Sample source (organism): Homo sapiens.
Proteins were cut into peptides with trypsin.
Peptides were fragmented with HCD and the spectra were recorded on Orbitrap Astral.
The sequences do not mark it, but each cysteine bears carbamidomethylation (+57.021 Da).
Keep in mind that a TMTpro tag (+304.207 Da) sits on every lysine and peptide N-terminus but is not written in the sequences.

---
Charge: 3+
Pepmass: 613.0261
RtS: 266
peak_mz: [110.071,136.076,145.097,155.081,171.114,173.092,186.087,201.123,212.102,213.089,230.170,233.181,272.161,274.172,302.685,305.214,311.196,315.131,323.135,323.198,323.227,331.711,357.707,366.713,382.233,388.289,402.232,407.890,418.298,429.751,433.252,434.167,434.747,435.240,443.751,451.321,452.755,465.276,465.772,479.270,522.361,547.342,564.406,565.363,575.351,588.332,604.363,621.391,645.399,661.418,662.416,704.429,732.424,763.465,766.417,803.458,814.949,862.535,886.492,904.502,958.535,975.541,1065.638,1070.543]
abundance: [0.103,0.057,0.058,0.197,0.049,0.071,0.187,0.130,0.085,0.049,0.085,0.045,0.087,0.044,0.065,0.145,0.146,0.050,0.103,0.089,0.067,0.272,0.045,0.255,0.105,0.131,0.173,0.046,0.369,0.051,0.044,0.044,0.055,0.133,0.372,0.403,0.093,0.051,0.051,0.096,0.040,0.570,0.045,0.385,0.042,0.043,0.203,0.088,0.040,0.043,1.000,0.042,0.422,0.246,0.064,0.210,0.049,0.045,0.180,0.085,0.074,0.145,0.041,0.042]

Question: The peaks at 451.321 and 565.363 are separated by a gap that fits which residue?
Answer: It works out to 114.042, which fits asparagine (N) (residue mass 114.043).

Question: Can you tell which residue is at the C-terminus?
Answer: That is lysine (K).

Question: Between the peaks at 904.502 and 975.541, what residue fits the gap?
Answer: The spacing of 71.039 matches alanine (A), whose residue mass is 71.037.

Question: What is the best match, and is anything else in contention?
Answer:
#1 LEGQATAVTPNK [99%]

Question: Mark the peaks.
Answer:
int AT-CO 145.097
int AT-H2O 155.081
int AV 171.114
int AT 173.092
int GQ 186.087
int VT 201.123
int PN 212.102
int TAV 272.161
intact tag 305.214
int EGQ 315.131
y3-NH3++ 323.198
y3++ 331.711
y4++ 382.233
b1 418.298
y1 451.321
b2 547.342
y2 565.363
b3 604.363
y3 662.416
a4 704.429
b4 732.424
y4 763.465
b5 803.458
y5 862.535
b6-H2O 886.492
b6 904.502
b7 975.541